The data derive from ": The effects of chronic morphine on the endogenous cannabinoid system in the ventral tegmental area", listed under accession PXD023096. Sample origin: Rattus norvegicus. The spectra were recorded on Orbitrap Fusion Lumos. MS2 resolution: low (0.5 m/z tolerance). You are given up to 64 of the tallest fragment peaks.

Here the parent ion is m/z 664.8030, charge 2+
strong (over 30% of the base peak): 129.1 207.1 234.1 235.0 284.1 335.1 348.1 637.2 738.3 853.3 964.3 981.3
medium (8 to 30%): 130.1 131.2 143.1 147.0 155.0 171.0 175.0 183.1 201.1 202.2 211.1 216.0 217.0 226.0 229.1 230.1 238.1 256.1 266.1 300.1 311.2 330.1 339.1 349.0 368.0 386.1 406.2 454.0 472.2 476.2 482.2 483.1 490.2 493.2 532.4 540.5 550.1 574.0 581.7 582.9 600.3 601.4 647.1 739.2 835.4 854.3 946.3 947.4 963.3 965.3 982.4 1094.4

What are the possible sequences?
1. M[+15.9949]SLQDTSGSATSK	0.99

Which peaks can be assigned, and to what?
y1-H2O 129.1
y1 147.0
a2 207.1
y2-H2O 216.0
y2 234.1
b2 235.0
b3-H2O 330.1
y3 335.1
b3 348.1
y4 406.2
b4 476.2
y5 493.2
y6 550.1
y7 637.2
y8 738.3
y8 iso1 739.2
y9 853.3
y9 iso1 854.3
y10-NH3 964.3
y10-NH3 iso1 965.3
y10 981.3
y10 iso1 982.4
y11 1094.4

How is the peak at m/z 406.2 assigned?
m/z 406.2 represents y4, namely the last 4 residues (ATSK), charge 1+.

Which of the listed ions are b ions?
b2, b3 and b4.

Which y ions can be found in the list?
y1, y2, y3, y4, y5, y6, y7, y8, y9, y10 and y11.

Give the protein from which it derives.
Microtubule-associated protein 2 (Map2, P15146), residues 352 to 364.